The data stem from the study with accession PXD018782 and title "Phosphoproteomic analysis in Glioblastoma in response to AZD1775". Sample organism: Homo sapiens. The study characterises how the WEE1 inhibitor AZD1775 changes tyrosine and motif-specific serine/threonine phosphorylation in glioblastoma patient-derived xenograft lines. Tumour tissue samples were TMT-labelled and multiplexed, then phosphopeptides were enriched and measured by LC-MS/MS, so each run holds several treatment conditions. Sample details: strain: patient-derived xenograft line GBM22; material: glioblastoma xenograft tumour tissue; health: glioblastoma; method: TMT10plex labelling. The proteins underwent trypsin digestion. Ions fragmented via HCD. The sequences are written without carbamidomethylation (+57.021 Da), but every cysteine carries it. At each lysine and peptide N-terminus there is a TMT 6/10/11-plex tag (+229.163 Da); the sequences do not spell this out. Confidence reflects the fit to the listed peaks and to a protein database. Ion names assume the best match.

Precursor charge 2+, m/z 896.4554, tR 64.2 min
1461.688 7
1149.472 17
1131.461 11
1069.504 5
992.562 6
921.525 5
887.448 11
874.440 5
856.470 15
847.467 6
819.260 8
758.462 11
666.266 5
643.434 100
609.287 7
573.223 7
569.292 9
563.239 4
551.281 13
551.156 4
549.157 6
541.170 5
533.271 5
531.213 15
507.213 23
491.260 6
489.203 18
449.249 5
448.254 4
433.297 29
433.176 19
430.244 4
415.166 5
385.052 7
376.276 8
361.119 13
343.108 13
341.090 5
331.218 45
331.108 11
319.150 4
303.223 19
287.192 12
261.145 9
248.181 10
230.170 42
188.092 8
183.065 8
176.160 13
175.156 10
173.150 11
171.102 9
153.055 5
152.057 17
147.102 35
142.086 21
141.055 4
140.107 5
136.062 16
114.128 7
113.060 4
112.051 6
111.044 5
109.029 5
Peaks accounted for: 376.276 is y1 +K | 433.297 is y2 +G | 643.434 is y4 +PI | 758.462 is y5 +D | 921.525 is y6 +Y | 992.562 is y7 +A | 1461.688 is y10 +PY[+79.9663]E | 331.218 is b1 +T | 1149.472 is b7 | 1131.461 is b7-H2O | 303.223 is a1 | 847.467 is parent-H3PO4^2+ | 887.448 is parent-H2O^2+ | 541.170 is int PY[+79.9663]EA | 819.260 is int PY[+79.9663]EAYD | 230.170 is cleaved tag
Call: TPY[+79.9663]EAYDPIGK (prob. 99%)
Elemental formula: C74[13C]8H125N14[15N]2O26P; Error: +3.6 ppm; Matched intensity: 42%; Bond coverage: 7 of 10; Observed mass: 1790.896 Da; Order not fixed by the main ion series: P2-E4, P8-I9